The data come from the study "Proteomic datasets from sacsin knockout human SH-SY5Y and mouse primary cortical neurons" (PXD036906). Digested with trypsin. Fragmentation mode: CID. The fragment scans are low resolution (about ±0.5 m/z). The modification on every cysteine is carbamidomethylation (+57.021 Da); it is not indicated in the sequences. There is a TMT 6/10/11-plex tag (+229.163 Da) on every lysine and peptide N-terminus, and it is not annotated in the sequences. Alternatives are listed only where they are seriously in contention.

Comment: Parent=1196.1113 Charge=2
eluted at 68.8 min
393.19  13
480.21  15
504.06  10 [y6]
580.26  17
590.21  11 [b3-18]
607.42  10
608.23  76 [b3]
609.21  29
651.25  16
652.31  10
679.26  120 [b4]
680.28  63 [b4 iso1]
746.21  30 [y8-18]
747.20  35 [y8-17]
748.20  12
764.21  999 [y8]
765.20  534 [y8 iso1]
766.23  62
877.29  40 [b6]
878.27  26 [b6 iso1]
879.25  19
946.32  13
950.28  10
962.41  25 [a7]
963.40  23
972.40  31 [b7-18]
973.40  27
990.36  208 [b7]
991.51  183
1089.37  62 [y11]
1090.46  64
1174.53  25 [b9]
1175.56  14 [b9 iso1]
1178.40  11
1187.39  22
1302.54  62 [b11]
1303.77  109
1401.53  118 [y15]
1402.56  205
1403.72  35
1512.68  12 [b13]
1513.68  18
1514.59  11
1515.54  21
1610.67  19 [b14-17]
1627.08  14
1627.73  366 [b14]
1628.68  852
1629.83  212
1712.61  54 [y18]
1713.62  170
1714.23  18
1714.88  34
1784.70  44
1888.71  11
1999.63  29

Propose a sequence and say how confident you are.
YSQAPTLPSGAPLDPYGAGSGR (confidence 99%)

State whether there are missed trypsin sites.
None were missed.

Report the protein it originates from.
Liprin-alpha-3 (Ppfia3, P60469), residues 518 to 539.

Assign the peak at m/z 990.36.
The signal at m/z 990.36 is annotated b7: the first 7 residues (YSQAPTL), charge 1+.

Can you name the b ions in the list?
b3, b4, b6, b7, b9, b11, b13 and b14.